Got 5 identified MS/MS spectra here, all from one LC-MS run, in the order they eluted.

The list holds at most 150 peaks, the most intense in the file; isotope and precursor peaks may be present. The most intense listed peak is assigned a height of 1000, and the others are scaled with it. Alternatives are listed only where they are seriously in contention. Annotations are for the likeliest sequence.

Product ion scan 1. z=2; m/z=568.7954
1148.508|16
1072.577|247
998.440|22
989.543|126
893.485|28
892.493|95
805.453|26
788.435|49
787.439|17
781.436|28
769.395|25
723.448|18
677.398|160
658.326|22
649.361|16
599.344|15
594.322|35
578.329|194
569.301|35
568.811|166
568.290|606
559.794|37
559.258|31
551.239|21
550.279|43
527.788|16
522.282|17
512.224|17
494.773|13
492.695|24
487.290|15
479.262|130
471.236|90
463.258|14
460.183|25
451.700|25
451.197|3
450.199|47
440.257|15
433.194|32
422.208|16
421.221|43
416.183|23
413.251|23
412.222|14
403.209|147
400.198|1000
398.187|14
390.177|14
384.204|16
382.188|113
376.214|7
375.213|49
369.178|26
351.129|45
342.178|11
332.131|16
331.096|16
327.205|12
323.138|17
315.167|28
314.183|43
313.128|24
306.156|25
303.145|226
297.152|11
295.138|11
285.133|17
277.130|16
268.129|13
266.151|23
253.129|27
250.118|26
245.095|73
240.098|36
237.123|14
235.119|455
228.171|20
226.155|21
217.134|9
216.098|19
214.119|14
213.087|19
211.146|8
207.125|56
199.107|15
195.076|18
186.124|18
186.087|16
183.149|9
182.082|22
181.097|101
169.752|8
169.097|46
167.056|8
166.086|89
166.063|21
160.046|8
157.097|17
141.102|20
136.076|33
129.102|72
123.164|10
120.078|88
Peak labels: 166.086: y1 +F | 237.123: y2 +A | 479.262: y5 +KGG | 578.329: y6 +V | 677.398: y7 +V | 805.453: y8 +Q | 892.493: y9 +S | 989.543: y10 +P | 245.095: b2 +M(ox)P | 332.131: b3 +S | 460.183: b4 +Q | 559.258: b5 +V | 658.326: b6 +V | 788.435: y8-NH3 | 181.097: b2-CH4SO | 268.129: b3-CH4SO | 594.322: b6-CH4SO | 769.395: b7-NH3 | 559.794: precursor-H2O++ | 186.087: int GGA | 314.183: int KGGA | 315.167: int SQV | 327.205: int QVV | 412.222: int PSQV | 120.078: imm(F)
Rank 1: M(ox)PSQVVKGGAF (0.99)
Modified residues: oxidation on M1 | Calculated mass: 1135.5696 Da | Matched intensity: 24% | Residues the ladder does not order: K7-G9

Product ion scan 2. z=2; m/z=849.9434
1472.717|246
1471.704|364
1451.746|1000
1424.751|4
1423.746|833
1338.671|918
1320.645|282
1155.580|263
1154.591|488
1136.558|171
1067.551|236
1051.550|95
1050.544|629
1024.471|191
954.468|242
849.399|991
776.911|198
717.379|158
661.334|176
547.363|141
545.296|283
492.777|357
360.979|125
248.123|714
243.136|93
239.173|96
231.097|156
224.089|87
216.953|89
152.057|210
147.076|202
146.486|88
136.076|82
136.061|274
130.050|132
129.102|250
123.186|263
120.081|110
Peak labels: 147.076: y1 +Q | 248.123: y2 +T | 545.296: y5 +PSI | 1471.704: y12 | 954.468: b7 | 1067.551: b8 +L | 1154.591: b9 +S | 1338.671: b11 +PS | 1451.746: b12 +I | 776.911: b13++ +T | 130.050: y1-NH3 | 231.097: y2-NH3 | 1136.558: b9-H2O | 1320.645: b11-H2O | 661.334: b11-NH3++ | 717.379: b12-H2O++ | 136.076: imm(Y) | 1472.717: y12 iso1
Rank 1: KVYYREDLSPSITQ (0.99)
Modified residues: none | Calculated mass: 1697.8625 Da | Matched intensity: 54% | Residues the ladder does not order: K1-V2, Y3-D7, P10-S11

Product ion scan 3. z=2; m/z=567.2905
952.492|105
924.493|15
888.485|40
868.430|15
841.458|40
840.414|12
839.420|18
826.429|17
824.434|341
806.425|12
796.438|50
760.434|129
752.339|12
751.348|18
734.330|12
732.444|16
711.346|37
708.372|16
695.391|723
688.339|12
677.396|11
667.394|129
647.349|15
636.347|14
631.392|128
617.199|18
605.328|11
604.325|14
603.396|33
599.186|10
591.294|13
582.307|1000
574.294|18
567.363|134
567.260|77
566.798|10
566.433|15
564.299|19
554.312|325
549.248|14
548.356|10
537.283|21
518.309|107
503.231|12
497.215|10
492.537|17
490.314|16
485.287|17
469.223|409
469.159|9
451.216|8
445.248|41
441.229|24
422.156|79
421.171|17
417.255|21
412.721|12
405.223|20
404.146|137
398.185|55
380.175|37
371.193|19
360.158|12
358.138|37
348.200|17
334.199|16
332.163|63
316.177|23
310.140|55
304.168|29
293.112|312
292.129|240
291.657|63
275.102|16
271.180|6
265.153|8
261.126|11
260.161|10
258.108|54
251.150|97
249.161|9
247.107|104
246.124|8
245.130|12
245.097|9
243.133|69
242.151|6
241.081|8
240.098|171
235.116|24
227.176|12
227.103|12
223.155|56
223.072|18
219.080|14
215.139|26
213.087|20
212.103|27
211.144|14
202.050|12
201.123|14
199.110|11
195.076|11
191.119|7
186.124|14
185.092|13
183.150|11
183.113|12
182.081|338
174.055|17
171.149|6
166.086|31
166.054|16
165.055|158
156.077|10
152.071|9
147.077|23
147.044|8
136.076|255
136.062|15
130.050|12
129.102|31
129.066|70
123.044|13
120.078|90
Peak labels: 182.081: y1 +Y | 310.140: y2 +Q | 251.150: b2 +HI | 398.185: b3 +M(ox) | 469.223: b4 +A | 235.116: b4++ | 582.307: b5 +L | 291.657: b5++ | 695.391: b6 +I | 348.200: b6++ | 824.434: b7 +E | 412.721: b7++ | 952.492: b8 +Q | 292.129: y2-H2O | 293.112: y2-NH3 | 421.171: y3-H2O | 422.156: y3-NH3 | 380.175: b3-H2O | 405.223: b4-CH4SO | 451.216: b4-H2O | 518.309: b5-CH4SO | 564.299: b5-H2O | 631.392: b6-CH4SO | 760.434: b7-CH4SO | 806.425: b7-H2O | 223.155: a2 | 441.229: a4 | 554.312: a5 | 667.394: a6 | 796.438: a7 | 924.493: a8 | 215.139: int IE-CO | 219.080: int M(ox)A | 227.176: int LI | 240.098: int EQ-H2O | 243.133: int IE | 258.108: int EQ | 261.126: int IM(ox) | 332.163: int IM(ox)A | 371.193: int IEQ | 445.248: int IM(ox)AL | 136.076: imm(Y)
Rank 1: HIM(ox)ALIEQY (0.99)
Modified residues: oxidation on M3 | Calculated mass: 1132.5587 Da | Matched intensity: 74% | Residues the ladder does not order: H1-I2

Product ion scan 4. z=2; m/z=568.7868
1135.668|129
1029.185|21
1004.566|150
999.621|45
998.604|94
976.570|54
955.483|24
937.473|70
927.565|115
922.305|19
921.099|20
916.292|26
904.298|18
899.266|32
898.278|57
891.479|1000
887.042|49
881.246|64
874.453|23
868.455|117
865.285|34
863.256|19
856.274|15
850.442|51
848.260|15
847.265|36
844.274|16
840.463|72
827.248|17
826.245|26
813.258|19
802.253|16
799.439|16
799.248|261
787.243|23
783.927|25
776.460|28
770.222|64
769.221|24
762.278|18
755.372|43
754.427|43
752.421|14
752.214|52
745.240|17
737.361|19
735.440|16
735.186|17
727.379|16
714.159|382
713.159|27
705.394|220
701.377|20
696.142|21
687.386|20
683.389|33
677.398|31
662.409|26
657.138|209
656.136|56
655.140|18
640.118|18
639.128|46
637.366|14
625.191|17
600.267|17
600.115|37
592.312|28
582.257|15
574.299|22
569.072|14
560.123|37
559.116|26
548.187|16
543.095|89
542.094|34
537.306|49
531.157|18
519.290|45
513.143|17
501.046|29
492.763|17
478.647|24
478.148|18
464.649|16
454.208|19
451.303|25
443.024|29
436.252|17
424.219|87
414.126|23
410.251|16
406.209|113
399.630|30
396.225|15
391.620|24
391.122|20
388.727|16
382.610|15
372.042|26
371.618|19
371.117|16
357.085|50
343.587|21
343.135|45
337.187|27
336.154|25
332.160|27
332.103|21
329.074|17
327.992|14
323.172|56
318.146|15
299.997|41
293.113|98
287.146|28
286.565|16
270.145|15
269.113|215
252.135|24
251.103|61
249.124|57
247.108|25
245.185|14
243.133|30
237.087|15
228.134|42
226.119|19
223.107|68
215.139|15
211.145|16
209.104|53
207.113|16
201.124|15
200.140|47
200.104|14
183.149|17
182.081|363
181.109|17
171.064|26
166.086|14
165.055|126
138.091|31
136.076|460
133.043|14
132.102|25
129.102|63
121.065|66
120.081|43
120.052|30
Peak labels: 182.081: y1 +Y | 269.113: y2 +S | 600.267: y5 +PAY | 211.145: b2 +LP | 436.252: b5 +GPA | 537.306: b6 +T | 705.394: b8 +PA | 868.455: b9 +Y | 955.483: b10 +S | 251.103: y2-H2O | 582.257: y5-H2O | 519.290: b6-H2O | 687.386: b8-H2O | 850.442: b9-H2O | 937.473: b10-H2O | 183.149: a2 | 677.398: a8 | 840.463: a9 | 226.119: int GPA | 252.135: int PGP | 270.145: int PAT | 323.172: int PGPA | 332.160: int PAY | 424.219: int PGPAT | 136.076: imm(Y)
Rank 1: LPGPATPAYSY (0.90)
Modified residues: none | Calculated mass: 1135.5550 Da | Matched intensity: 26% | Residues the ladder does not order: L1-P2, G3-A5, P7-A8
Probably co-isolated: HAARIINDLL, charge 2, m/z 568.33; its peaks: 132.102: y1 | 209.104: b2 | 245.185: y2 | 662.409: b6 | 891.479: b8 | 927.565: y8 | 998.604: y9 | 1004.566: b9

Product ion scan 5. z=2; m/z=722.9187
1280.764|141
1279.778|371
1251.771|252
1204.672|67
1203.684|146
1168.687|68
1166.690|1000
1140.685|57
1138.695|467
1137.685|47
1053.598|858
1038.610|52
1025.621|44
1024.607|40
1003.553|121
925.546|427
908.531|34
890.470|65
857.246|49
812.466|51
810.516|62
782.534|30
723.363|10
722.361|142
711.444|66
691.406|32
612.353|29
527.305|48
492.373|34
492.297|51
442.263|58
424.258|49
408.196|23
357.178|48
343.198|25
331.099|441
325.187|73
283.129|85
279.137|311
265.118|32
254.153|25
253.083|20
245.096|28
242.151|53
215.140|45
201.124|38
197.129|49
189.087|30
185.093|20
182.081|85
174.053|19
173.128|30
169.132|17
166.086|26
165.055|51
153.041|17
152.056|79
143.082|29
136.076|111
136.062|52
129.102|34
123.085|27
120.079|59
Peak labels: 279.137: y2 +IM(ox) | 890.470: y7 | 1003.553: y8 +L | 1203.684: y10 +TV | 143.082: b2 +AA | 242.151: b3 +V | 343.198: b4 +T | 442.263: b5 +V | 711.444: b7 +LR | 810.516: b8 +V | 925.546: b9 +D | 1053.598: b10 +Q | 527.305: b10++ | 1166.690: b11 +I | 1279.778: b12 +I | 215.140: y2-CH4SO | 325.187: b4-H2O | 424.258: b5-H2O | 908.531: b9-NH3 | 1138.695: a11 | 1251.771: a12 | 173.128: int VT-CO | 201.124: int VT | 357.178: int DQI
Rank 1: AAVTVLRVDQIIM(ox) (0.99)
Modified residues: oxidation on M13 | Calculated mass: 1443.8119 Da | Matched intensity: 67% | Residues the ladder does not order: none

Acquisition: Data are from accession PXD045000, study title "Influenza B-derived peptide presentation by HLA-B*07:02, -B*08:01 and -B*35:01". The sample was obtained from Homo sapiens. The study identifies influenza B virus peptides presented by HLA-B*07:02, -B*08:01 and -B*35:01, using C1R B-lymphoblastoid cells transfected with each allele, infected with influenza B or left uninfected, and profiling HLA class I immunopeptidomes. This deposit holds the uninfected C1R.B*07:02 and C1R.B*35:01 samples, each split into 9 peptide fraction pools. Data were acquired on peptides that had not been treated with a protease. Mass spectrometer used: Q Exactive.